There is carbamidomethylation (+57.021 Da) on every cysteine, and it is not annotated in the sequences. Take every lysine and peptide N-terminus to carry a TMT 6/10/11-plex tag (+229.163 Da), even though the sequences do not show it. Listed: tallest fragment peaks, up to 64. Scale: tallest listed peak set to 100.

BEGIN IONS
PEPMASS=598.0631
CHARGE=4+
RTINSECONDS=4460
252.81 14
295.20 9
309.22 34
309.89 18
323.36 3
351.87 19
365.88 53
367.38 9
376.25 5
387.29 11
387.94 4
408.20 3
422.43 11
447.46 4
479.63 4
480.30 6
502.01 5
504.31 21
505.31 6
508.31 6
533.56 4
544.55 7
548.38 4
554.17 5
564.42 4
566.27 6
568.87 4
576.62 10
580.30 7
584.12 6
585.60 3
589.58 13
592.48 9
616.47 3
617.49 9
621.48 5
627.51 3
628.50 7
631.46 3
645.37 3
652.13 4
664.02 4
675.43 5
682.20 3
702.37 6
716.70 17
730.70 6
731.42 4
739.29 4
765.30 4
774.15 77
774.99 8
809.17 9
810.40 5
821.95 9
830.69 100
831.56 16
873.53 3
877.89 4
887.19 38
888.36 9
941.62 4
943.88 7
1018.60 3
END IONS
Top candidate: HHLIIN[Deamidated]EATLEDAGHYAVR (strong, 90%)
Formula: C103[13C]4H166N29[15N]O32
Backbone bonds with an ion: 11 of 18
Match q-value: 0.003
Organism: Mus musculus
Residues whose order the peaks leave open: E7-A8, T9-D12, Y16-R19
Ions assigned: 830.69 is y15^2, 774.15 is y14^2, 365.88 is b4^2, 887.19 is y16^2, 309.22 is b3^2, 504.31 is b2, 351.87 is y6^2, 716.70 is y13^2, 252.81 is b2^2, 589.58 is a3, 387.29 is y7^2, 422.43 is b5^2, 617.49 is b3, 809.17 is b12^2, 367.38 is b1, 702.37 is y6, 505.31 is b2 iso1, 508.31 is y4, 730.70 is b4, 645.37 is y5, 616.47 is y11^2

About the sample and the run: Sample organism: Mus musculus. Digestion enzyme: trypsin. Acquisition details: instrument Orbitrap Fusion, fragmentation CID. The fragment scans are low resolution (about ±0.5 m/z).